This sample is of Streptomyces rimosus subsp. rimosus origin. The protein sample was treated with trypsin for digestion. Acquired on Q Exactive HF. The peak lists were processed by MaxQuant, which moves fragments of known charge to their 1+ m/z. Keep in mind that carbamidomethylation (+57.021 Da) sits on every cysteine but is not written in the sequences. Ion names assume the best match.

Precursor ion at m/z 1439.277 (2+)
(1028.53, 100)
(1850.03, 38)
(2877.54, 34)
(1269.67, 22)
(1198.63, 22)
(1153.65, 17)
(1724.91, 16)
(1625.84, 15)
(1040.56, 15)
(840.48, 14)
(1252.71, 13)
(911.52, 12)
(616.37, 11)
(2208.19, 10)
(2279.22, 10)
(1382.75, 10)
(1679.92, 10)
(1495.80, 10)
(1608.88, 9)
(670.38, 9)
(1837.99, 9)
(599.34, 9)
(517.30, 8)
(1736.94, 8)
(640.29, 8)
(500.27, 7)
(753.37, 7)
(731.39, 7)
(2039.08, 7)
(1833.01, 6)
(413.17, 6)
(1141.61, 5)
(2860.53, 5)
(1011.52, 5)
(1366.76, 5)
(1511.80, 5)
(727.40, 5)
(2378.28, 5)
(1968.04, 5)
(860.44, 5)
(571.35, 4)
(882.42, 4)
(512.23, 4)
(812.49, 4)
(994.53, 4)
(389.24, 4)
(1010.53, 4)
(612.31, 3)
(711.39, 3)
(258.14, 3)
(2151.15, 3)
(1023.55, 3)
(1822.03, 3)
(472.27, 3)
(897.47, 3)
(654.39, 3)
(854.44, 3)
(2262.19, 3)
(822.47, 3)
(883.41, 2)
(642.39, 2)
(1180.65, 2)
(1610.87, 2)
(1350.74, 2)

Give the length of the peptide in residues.
Peptide length = 27 residues.

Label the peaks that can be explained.
y9 (1028.53), b18 (1850.03), precursor (2877.54), y12 (1269.67), y11 (1198.63), b11 (1153.65), y16 (1724.91), y15 (1625.84), b10 (1040.56), b8 (840.48), b12 (1252.71), b9 (911.52), y5 (616.37), y21 (2208.19), y22 (2279.22), y13 (1382.75), b16 (1679.92), b14 (1495.80), b15 (1608.88), b6 (670.38), y17 (1837.99), b5 (599.34), y4 (517.30), b17 (1736.94), internal-PAEDVQ (640.29), b4 (500.27), y6 (731.39), b18-NH3 (1833.01), internal-PAED (413.17), y10 (1141.61), b13 (1366.76), y14 (1511.80), b7 (727.40), y23 (2378.28), y7 (860.44), a5 (571.35), internal-PAEDV (512.23), a8 (812.49), y3 (389.24), b2 (258.14), y20 (2151.15), a18 (1822.03), a4 (472.27), y16-NH3++ (854.44), b22 (2262.19), b8-H2O (822.47), a6 (642.39), y23-H2O++ (1180.65)

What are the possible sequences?
KEEIVAGLAEIVNEIAGIPAEDVQLEK - 99%

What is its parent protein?
Acyl carrier protein (acpP2, A0ABY3Z7A5), residues 5 to 31.

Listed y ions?
y3, y4, y5, y6, y7, y9, y10, y11, y12, y13, y14, y15, y16, y17, y20, y21, y22 and y23.

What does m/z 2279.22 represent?
The ion y22 gives the peak at m/z 2279.22; it corresponds to the last 22 residues (AGLAEIVNEIAGIPAEDVQLEK), charge 1+.